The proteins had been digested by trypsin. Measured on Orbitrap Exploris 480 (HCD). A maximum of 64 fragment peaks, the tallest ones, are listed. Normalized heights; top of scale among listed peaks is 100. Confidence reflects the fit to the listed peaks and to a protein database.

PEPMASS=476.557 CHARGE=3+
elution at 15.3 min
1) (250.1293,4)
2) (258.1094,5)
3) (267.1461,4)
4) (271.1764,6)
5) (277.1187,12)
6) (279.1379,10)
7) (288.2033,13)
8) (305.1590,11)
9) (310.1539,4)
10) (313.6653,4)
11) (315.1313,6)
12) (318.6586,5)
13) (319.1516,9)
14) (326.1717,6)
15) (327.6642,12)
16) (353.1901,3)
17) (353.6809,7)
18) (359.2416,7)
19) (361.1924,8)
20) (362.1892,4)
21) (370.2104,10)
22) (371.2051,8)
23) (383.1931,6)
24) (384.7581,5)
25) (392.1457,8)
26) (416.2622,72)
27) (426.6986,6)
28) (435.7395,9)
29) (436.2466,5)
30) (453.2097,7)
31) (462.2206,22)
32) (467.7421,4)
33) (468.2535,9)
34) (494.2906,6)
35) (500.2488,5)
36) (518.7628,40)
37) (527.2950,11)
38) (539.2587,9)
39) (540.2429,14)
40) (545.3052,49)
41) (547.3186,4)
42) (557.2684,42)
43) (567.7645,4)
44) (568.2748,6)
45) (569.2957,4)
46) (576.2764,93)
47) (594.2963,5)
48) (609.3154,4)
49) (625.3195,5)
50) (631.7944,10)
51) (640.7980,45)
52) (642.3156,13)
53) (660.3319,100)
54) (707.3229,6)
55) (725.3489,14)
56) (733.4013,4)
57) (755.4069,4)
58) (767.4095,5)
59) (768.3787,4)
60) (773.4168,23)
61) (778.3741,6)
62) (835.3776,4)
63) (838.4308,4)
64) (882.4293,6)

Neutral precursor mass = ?
Subtract 1.00728 from the m/z and multiply the result by 3: 1426.649 Da.

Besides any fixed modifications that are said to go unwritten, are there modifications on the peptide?
Negative.

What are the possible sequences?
{"FEDLAQDDYRR": "99%"}

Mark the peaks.
- 277.1187: b2+
- 305.1590: y4++
- 315.1313: AQD internal
- 392.1457: b3+
- 426.6986: y6++
- 462.2206: y7++
- 518.7628: y8++
- 567.7645: y9-NH3++
- 609.3154: y4+
- 631.7944: y10-H2O++
- 640.7980: y10++
- 835.3776: y6-NH3+
Probably co-isolated: NKQEGPLDEGALR [z=3] - y2+ 288.2033, y3+ 359.2416, b3+ 371.2051, y4+ 416.2622, b4+ 500.2488, y5+ 545.3052, b5+ 557.2684, y6+ 660.3319, b7+ 767.4095, y7+ 773.4168, b8+ 882.4293